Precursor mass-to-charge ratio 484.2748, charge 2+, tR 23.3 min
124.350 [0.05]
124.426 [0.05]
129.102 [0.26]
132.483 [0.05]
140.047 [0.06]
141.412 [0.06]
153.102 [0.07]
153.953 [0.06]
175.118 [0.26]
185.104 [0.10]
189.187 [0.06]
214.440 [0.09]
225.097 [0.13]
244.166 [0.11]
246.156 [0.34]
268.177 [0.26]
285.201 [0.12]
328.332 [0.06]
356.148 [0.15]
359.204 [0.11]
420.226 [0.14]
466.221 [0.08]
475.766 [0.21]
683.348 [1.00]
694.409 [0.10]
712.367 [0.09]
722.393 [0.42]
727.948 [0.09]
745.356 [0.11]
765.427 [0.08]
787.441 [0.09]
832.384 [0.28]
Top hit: KRPGGPEAR (prob. 98%)
Mods: none; Theoretical neutral mass: 966.5359 Da; Precursor error: -0.9 ppm; Intensity explained: 54%; Protein match: Zinc finger and BTB domain-containing protein 24 (ZBTB24, O43167); Species: Homo sapiens; Residues the ladder does not order: P3-E7
Annotated peaks:
124.350 [0.05] "?"
124.426 [0.05] "?"
129.102 [0.26] "?"
132.483 [0.05] "?"
140.047 [0.06] "?"
141.412 [0.06] "?"
153.102 [0.07] "?"
153.953 [0.06] "?"
175.118 [0.26] "y1"
185.104 [0.10] "?"
189.187 [0.06] "?"
214.440 [0.09] "?"
225.097 [0.13] "?"
244.166 [0.11] "?"
246.156 [0.34] "y2"
268.177 [0.26] "b2-NH3"
285.201 [0.12] "b2"
328.332 [0.06] "?"
356.148 [0.15] "?"
359.204 [0.11] "?"
420.226 [0.14] "y8^2"
466.221 [0.08] "?"
475.766 [0.21] "parent-NH3^2"
683.348 [1.00] "y7"
694.409 [0.10] "?"
712.367 [0.09] "?"
722.393 [0.42] "b7"
727.948 [0.09] "?"
745.356 [0.11] "?"
765.427 [0.08] "?"
787.441 [0.09] "?"
832.384 [0.28] "?"

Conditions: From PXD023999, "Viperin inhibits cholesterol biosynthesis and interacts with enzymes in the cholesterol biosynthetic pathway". Sample from Homo sapiens. Peptides were produced with trypsin as the protease. MS/MS on Orbitrap Fusion, fragmentation by HCD.